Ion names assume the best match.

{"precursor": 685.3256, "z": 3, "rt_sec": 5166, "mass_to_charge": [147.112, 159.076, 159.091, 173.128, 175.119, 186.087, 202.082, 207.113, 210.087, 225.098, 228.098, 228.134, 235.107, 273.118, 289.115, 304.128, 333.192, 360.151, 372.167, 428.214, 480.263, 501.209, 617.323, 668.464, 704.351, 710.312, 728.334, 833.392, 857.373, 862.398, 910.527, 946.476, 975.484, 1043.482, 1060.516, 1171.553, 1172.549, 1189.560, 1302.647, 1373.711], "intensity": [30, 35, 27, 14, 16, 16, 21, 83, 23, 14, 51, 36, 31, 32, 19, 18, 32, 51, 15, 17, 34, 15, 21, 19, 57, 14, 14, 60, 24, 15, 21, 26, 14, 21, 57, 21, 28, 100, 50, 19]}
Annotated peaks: y(1)+ (147.112); y(2)+ (333.192); y(3)+ (480.263); y(4)+ (617.323); y(5)+ (704.351); y(6)+ (833.392); y(7)+ (946.476); y(8)+ (1060.516); y(9)+ (1189.560); y(10)+ (1302.647); b(2)+ (159.076); y(9)-H2O+ (1171.553); b(3)-H2O+ (228.098); int. NA (186.087); int. SN (202.082); int. SF-CO (207.113); int. SH (225.098); int. NL (228.134); int. SF (235.107); int. SNA (273.118); int. SSN (289.115); int. SSNA (360.151); int. SHF (372.167); int. NAIE (428.214); int. ESHF (501.209); imm W (159.091); y(9)-H2O+ M+1 (1172.549)
Top hit: ASSFSSNAIENLESHFWK (confidence 0.99)
PTMs: none
Chemical formula: C92H132N24O30
Matched intensity: 81%
Backbone bonds with an ion: 11 of 17
Measured neutral mass: 2052.955 Da
Residues whose order the peaks leave open: A1-S2, S3-A8

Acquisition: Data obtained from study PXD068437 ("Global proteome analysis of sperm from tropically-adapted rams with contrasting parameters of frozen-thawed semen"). Taxon: Ovis aries. Recorded for this sample: strain: hair sheep. The proteins underwent trypsin digestion. The experiment used Q Exactive Plus as its mass spectrometer.